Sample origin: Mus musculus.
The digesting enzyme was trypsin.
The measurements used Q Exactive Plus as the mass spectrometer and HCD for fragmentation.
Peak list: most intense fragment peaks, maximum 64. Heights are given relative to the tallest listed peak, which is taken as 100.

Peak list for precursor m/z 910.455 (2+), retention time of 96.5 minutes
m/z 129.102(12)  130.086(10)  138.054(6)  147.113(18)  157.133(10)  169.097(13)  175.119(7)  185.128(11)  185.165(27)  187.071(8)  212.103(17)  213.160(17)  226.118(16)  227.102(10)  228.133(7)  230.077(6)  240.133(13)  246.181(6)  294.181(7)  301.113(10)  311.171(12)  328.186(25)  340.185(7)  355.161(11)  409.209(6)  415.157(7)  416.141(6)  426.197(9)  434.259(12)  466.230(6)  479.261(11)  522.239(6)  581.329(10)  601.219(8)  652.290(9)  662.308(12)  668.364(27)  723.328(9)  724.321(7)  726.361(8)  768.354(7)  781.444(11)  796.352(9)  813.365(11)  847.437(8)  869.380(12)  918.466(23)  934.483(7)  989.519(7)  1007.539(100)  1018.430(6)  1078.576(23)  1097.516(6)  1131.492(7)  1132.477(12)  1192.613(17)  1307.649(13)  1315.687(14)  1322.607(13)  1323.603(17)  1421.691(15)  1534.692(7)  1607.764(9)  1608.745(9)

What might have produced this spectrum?
VLDANDNAPEISFSTVK
Confidence in the match: secure
Lower-ranked matches: none

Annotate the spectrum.
129.102 [y1-H2O], 130.086 [y1-NH3], 147.113 [y1], 169.097 [int(AP)], 185.165 [a2], 187.071 [int(DA)], 213.160 [b2], 227.102 [int(PE)], 230.077 [int(ND)], 246.181 [y2], 301.113 [int(DAN)], 328.186 [b3], 340.185 [int(PEI)], 415.157 [int(ANDN)], 416.141 [int(DAND)], 434.259 [y4], 581.329 [y5], 668.364 [y6], 724.321 [b7-H2O], 781.444 [y7], 796.352 [b8-NH3], 813.365 [b8], 989.519 [y9-H2O], 1007.539 [y9], 1078.576 [y10], 1192.613 [y11], 1307.649 [y12], 1421.691 [y13], 1607.764 [y15]

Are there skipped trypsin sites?
No missed cleavages.

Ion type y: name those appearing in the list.
y1, y2, y4, y5, y6, y7, y9, y10, y11, y12, y13 and y15.

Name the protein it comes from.
MKIAA1400 protein (Pcdh10, Q80TE2), residues 406 to 422.